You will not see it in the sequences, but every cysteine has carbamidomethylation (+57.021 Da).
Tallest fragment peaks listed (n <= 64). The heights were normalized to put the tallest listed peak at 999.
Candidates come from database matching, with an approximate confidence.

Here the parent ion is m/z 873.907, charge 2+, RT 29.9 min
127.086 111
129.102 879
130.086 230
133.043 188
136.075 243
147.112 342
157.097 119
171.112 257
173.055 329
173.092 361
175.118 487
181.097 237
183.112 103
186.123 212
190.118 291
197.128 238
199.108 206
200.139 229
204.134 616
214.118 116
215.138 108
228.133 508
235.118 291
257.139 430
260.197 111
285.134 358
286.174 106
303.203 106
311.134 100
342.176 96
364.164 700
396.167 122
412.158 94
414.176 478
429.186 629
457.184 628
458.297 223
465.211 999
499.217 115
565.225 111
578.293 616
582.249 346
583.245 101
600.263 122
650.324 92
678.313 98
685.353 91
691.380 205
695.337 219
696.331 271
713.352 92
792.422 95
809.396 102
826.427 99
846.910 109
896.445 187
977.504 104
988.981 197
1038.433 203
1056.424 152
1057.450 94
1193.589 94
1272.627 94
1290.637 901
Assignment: (carb)-EFHPTDANTIITCGK, confident
Modified residues: carbamylation on the N-terminus
Monoisotopic mass: 1745.8043 Da
Bonds covered: 11 of 14
Species: Homo sapiens
Precursor neutral mass: 1745.799 Da
Order not fixed by the main ion series: F2-H3, T5-D6, A7-N8
What each peak is: 465.21: y4; 1290.64: y12; 129.10: y1-H2O; 364.16: y3; 429.19: a3; 457.18: b3; 204.13: y2; 578.29: y5; 257.14: internal FH-CO; 285.13: internal FH; 147.11: y1; 173.06: b1; 235.12: internal HP; 171.11: internal PT-CO; 197.13: internal TI-H2O; 181.10: internal PT-H2O; 130.09: y1-NH3; 186.12: y2-H2O; 199.11: internal PT; 691.38: y6; 1038.43: b9-H2O; 133.04: imm. C(cam); 1056.42: b9; 600.26: internal PTDANT; 499.22: internal PTDAN; 215.14: internal TI; 977.50: y9; 792.42: y7; 1193.59: y11; 1272.63: y12-H2O

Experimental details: The sample comes from Homo sapiens. Experimental condition: material: lung tissue; clinical group: lung squamous cell carcinoma tumor; method: label-free LC-MS/MS, Q Exactive, basic reversed-phase fractionation; fraction: bRPLC fraction 12. The fragments were produced by HCD.